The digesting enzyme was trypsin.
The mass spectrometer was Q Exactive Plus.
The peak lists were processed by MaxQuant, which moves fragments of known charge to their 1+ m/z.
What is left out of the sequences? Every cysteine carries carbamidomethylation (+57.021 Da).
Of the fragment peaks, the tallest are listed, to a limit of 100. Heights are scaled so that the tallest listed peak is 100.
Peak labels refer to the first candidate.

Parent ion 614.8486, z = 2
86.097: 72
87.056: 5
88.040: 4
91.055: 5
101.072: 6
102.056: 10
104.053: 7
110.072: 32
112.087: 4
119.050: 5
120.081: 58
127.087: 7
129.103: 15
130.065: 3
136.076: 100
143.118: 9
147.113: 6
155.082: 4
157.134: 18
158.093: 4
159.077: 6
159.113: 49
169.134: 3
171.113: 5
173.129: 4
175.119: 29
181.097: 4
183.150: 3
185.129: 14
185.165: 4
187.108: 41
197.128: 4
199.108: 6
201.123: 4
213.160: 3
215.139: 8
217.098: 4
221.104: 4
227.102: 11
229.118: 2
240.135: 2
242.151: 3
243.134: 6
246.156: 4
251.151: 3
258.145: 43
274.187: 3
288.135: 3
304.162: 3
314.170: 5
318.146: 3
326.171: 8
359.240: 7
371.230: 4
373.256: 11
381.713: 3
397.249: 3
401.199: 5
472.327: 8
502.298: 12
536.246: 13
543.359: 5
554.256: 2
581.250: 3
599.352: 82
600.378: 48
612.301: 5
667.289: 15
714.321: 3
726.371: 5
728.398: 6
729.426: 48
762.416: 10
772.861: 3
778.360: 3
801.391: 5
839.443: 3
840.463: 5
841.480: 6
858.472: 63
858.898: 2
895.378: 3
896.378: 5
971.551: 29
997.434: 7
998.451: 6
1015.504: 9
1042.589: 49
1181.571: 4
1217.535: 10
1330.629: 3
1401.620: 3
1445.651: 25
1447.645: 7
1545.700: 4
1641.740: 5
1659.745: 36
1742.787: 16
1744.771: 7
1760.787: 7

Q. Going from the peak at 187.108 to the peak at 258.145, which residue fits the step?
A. Peak-to-peak difference 71.037; matches alanine (A), residue mass 71.037.

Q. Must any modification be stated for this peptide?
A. No, there is none to report.

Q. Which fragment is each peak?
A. 175.119 y1 +R, 246.156 y2 +A, 359.240 y3 +L, 472.327 y4 +I, 543.359 y5 +A, 600.378 y6 +G, 729.426 y7 +E, 858.472 y8 +E, 971.551 y9 +L, 1042.589 y10 +A, 187.108 b2 +SV, 258.145 b3 +A, 371.230 b4 +L, 158.093 y1-NH3, 840.463 y8-H2O, 240.135 b3-H2O, 159.113 a2, 242.151 int GAI, 314.170 int ALE, 86.097 immonium L/I, 102.056 immonium E, 112.087 immonium R-NH3

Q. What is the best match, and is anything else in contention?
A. SVALEEGAILAR
ID confidence: confident, 99%

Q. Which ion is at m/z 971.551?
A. Ion y9 is the peak at m/z 971.551: the last 9 residues (LEEGAILAR), charge 1+.